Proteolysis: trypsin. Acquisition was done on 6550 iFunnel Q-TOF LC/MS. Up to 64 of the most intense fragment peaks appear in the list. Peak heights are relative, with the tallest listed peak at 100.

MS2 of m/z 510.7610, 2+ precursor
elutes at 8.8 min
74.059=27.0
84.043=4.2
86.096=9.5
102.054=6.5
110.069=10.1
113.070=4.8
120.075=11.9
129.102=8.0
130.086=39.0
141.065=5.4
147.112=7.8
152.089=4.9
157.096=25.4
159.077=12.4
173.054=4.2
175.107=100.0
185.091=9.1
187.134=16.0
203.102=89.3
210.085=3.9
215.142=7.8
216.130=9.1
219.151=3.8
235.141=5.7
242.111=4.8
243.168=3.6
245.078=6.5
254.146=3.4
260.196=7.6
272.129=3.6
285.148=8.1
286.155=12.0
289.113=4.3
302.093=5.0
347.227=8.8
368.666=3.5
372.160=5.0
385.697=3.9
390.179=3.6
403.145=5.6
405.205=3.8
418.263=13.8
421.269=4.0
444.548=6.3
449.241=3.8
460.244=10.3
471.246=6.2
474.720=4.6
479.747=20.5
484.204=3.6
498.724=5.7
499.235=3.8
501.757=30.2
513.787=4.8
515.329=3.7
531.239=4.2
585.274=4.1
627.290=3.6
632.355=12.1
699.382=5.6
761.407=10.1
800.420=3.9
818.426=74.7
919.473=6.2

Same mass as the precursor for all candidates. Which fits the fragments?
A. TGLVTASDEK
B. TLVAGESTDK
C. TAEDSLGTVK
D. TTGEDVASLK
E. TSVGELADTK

Option: D; peptide: TTGEDVASLK. Matching b and y ions: 4 for A, 4 for B, 4 for C, 10 for D and 3 for E.

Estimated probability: 99%
Ion assignments: y(1)+ at 147.112; y(2)+ at 260.196; y(3)+ at 347.227; y(4)+ at 418.263; y(6)+ at 632.355; y(7)+ at 761.407; y(8)+ at 818.426; y(9)+ at 919.473; y(9)++ at 460.244; b(2)+ at 203.102; y(1)-H2O+ at 129.102; y(1)-NH3+ at 130.086; y(2)-NH3+ at 243.168; y(8)-H2O+ at 800.420; b(2)-H2O+ at 185.091; b(3)-H2O+ at 242.111; a(1)+ at 74.059; a(2)+ at 175.107; precursor-H2O++ at 501.757; TG-H2O internal at 141.065; TG internal at 159.077; ED internal at 245.078; TGED internal at 403.145; imm(E-H2O) at 84.043; imm(L/I) at 86.096; imm(E) at 102.054